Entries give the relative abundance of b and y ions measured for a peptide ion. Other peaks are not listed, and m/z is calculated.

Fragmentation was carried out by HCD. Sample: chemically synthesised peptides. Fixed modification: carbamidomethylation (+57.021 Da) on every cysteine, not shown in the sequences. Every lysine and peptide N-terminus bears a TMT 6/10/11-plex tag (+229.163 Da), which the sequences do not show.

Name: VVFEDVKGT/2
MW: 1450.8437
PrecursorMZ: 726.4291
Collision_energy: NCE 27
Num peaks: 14
329.239 519 b1
428.307 529 b2
534.345 200 y3
575.375 170 b3
633.413 889 y4
638.389 619 b7^2
666.900 260 b8^2
704.418 320 b4
748.440 290 y5
819.445 939 b5
877.483 250 y6
918.513 220 b6
1024.551 619 y7
1123.620 999 y8

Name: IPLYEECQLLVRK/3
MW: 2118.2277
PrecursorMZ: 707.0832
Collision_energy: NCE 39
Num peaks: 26
343.254 799 b1
372.768 10 y4^2
376.276 200 y1
429.310 10 y5^2
440.307 20 b2
493.340 20 y6^2
532.377 40 y2
553.391 100 b3
573.355 110 y7^2
631.445 30 y3
637.876 110 y8^2
702.398 70 y9^2
716.454 60 b4
744.529 40 y4
783.929 170 y10^2
845.497 70 b5
857.613 30 y5
888.998 999 y12^2
974.540 50 b6
985.672 20 y6
1134.570 10 b7
1145.703 40 y7
1262.629 10 b8
1274.745 30 y8
1403.788 20 y9
1566.851 20 y10

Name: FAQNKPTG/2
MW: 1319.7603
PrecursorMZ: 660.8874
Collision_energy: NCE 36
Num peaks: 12
274.140 113 y3
377.239 528 b1
448.276 320 b2
524.321 999 b5^2
576.334 320 b3
623.371 170 b7^2
631.398 283 y4
690.377 452 b4
745.441 320 y5
873.499 320 y6
944.536 716 y7
1047.635 132 b5

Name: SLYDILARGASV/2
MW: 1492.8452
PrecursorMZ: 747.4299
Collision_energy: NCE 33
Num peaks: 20
205.118 126 y2
317.202 263 b1
430.286 263 b2
489.278 53 y5
560.315 84 y6
581.345 473 b8^2
593.350 126 b3
609.856 84 b9^2
645.374 126 b10^2
673.399 95 y7
688.890 252 b11^2
708.377 999 b4
786.483 820 y8
821.461 294 b5
901.510 158 y9
934.545 200 b6
1005.582 126 b7
1064.573 221 y10
1177.658 126 y11
1289.741 21 b10

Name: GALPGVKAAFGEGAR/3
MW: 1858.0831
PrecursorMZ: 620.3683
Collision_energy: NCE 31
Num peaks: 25
120.081 60 immonium F
175.119 420 y1
287.192 80 b1
303.178 619 y3
358.229 230 b2
471.313 549 b3
489.242 90 y5
541.360 440 b7^2
568.325 180 y9^2
576.879 270 b8^2
612.397 509 b9^2
617.859 50 y10^2
625.387 70 b5
636.310 110 y6
685.932 340 b10^2
694.896 949 y12^2
707.347 120 y7
714.442 210 b11^2
724.456 90 b6
751.438 170 y13^2
778.964 999 b12^2
786.957 130 y14^2
807.474 320 b13^2
842.993 529 b14^2
1135.642 60 y9